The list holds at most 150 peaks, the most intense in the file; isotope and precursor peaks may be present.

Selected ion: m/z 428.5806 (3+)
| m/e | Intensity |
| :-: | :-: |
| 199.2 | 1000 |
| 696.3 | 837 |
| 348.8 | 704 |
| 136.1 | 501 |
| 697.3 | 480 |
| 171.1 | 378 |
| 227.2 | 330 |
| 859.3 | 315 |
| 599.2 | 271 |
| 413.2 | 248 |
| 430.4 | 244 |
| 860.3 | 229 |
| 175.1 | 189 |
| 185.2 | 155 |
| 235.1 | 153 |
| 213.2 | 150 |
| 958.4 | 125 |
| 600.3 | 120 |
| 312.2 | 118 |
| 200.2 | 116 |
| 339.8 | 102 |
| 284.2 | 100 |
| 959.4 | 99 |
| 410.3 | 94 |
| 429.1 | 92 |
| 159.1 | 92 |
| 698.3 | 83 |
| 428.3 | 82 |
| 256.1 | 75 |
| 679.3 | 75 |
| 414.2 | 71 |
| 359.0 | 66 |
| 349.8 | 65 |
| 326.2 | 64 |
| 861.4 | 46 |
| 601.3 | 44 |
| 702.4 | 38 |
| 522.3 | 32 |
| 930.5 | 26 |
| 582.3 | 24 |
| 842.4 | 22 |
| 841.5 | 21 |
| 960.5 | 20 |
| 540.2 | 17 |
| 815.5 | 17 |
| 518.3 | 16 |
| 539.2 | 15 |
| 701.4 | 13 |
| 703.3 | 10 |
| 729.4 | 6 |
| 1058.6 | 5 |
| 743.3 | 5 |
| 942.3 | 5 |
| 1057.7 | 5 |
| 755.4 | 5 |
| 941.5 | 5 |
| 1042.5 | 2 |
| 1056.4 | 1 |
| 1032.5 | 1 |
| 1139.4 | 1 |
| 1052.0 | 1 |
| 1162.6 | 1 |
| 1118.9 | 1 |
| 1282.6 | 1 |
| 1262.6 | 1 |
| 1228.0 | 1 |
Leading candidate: LLVVYPWTHR, 0.99
Chemical formula: C63H94N16O13; Mass error: +1.0 ppm; Intensity explained: 71%; Backbone bonds with an ion: 8 of 9; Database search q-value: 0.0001; Taxon: Mus musculus; Residues whose order the peaks leave open: none
Peak identities:
175.1 → y1
312.2 → y2
413.2 → y3
599.2 → y4
696.3 → y5
348.8 → y5++
859.3 → y6
958.4 → y7
227.2 → b2
326.2 → b3
213.2 → b4++
582.3 → y4-NH3
679.3 → y5-NH3
339.8 → y5-H2O++
842.4 → y6-NH3
199.2 → a2
136.1 → imm Y
159.1 → imm W
414.2 → y3 isotope
600.3 → y4 isotope
697.3 → y5 isotope

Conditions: The digestion used trypsin. Which instrument and fragmentation? Orbitrap Fusion and HCD. Fragment masses are of low resolution, good to about 0.5 m/z.